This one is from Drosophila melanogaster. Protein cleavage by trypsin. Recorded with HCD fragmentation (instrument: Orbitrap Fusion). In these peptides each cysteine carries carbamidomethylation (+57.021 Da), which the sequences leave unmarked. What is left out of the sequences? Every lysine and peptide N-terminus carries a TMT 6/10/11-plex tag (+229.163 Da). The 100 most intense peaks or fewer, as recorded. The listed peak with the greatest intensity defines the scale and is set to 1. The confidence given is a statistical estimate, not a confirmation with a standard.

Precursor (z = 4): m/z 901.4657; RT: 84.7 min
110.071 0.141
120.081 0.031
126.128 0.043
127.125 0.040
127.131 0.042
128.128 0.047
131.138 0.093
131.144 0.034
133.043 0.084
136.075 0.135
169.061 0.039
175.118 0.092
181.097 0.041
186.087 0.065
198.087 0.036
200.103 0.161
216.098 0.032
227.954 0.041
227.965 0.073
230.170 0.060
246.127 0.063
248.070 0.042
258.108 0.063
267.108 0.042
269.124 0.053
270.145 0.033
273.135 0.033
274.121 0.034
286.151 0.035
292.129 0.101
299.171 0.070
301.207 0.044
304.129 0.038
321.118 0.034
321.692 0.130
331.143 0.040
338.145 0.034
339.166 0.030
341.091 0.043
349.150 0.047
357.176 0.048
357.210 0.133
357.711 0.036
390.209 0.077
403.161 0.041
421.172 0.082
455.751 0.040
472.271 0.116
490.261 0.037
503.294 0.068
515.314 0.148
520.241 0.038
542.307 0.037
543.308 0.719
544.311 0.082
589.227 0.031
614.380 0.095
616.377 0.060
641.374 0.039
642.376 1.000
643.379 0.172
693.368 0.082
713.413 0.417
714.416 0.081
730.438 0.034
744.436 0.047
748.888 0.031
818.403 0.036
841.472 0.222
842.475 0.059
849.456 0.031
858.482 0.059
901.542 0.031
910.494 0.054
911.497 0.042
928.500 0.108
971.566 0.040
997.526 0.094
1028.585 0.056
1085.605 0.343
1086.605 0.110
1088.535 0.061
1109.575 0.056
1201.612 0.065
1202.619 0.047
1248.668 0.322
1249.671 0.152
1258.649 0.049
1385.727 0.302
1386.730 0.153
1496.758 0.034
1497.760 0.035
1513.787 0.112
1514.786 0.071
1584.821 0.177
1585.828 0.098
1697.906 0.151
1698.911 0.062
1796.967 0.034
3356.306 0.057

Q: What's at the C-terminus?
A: Arginine (R)

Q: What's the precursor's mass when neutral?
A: Take the m/z, subtract 1.00728, multiply what remains by 4, and you get 3601.834 Da.

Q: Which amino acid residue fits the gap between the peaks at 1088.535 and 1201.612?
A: Difference 113.077, in line with leucine or isoleucine (L/I) (residue mass 113.084).

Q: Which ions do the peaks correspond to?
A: [(175.118, "y1 +R"), (390.209, "y3 +SQ"), (503.294, "y4 +L"), (616.377, "y5 +L"), (744.436, "y6 +Q"), (858.482, "y7 +N"), (971.566, "y8 +L"), (1028.585, "y9 +G"), (1085.605, "y10 +G"), (1248.668, "y11 +Y"), (1385.727, "y12 +H"), (693.368, "y12(2+)"), (1513.787, "y13 +Q"), (1584.821, "y14 +A"), (1697.906, "y15 +L"), (849.456, "y15(2+)"), (1796.967, "y16 +V"), (301.207, "b1 +A"), (472.271, "b3 +NG"), (543.308, "b4 +A"), (642.376, "b5 +V"), (713.413, "b6 +A"), (841.472, "b7 +Q"), (928.500, "b8 +S"), (1088.535, "b9 +C"), (1201.612, "b10 +L"), (1258.649, "b11 +G"), (286.151, "y2-17"), (1496.758, "y13-17"), (748.888, "y13-17(2+)"), (910.494, "b8-18"), (515.314, "a4"), (614.380, "a5"), (186.087, "GQ internal"), (198.087, "QS-18 internal"), (200.103, "AQ internal"), (216.098, "QS internal"), (246.127, "CL-28 internal"), (248.070, "SC internal"), (258.108, "QE internal"), (274.121, "CL internal"), (292.129, "QY internal"), (299.171, "VAQ internal"), (331.143, "CLG internal"), (339.166, "QEV-18 internal"), (349.150, "GQY internal"), (357.176, "QEV internal"), (403.161, "YQE-18 internal"), (421.172, "YQE internal"), (520.241, "YQEV internal"), (110.071, "imm(H)"), (133.043, "imm(C(cam))"), (136.075, "imm(Y)"), (230.170, "tag ion"), (126.128, "reporter"), (127.125, "reporter"), (127.131, "reporter"), (128.128, "reporter"), (131.138, "reporter"), (131.144, "reporter"), (544.311, "b4 iso1"), (643.379, "b5 iso1"), (714.416, "b6 iso1"), (842.475, "b7 iso1"), (911.497, "b8-18 iso1"), (1086.605, "y10 iso1"), (1202.619, "b10 iso1"), (1249.671, "y11 iso1"), (1386.730, "y12 iso1"), (1497.760, "y13-17 iso1"), (1514.786, "y13 iso1"), (1585.828, "y14 iso1"), (1698.911, "y15 iso1")]

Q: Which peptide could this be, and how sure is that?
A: ANGAVAQSCLGQYQEVLAQHYGGLNQLLSQR (confidence 0.99)